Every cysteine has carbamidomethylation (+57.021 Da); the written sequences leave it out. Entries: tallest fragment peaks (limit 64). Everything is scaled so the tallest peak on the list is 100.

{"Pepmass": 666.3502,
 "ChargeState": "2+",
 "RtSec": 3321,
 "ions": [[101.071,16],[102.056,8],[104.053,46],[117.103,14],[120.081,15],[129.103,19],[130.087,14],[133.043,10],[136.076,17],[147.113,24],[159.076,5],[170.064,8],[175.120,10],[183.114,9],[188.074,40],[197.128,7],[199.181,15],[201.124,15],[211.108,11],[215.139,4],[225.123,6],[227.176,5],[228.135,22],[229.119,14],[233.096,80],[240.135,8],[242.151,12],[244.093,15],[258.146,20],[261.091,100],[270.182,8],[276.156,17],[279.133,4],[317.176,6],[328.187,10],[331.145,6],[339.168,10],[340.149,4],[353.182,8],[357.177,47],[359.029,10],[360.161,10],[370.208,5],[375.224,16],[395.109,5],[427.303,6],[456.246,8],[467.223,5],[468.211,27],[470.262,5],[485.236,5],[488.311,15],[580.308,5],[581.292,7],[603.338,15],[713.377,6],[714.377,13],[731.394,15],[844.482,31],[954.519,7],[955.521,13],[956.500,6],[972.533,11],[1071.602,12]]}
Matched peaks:
immonium Q: 101.071
immonium E: 102.056
immonium M: 104.053
y1-H2O: 129.103
y1-NH3: 130.087
y1: 147.113
internal-EV-CO: 201.124
internal-EV-H2O: 211.108
internal-VQ: 228.135
internal-EV: 229.119
a2: 233.096
internal-QL: 242.151
internal-QD: 244.093
y2-H2O: 258.146
b2: 261.091
y2: 276.156
internal-DLV: 328.187
internal-EVQ-H2O: 339.168
internal-EVQ: 357.177
b3: 360.161
internal-QLQ: 370.208
y3: 375.224
internal-QDLV: 456.246
internal-EVQL: 470.262
internal-QLQD: 485.236
y4: 488.311
y5: 603.338
y6-H2O: 713.377
y6-NH3: 714.377
y6: 731.394
y7: 844.482
y8-H2O: 954.519
y8-NH3: 955.521
y8: 972.533
y9: 1071.602
Best match: MEVQLQDLVEK
Assignment confidence: 99%
Mods: none
Formula: C57H98N14O20S
Theoretical neutral mass: 1330.6803 Da
Precursor error: +4.2 ppm
Matched intensity: 71%
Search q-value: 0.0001
Neutral mass: 1330.686 Da

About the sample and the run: Recorded for this sample: organism: Treponema sp. T19; material: cell pellet. The enzyme used for digestion was trypsin. Instrument = Q Exactive.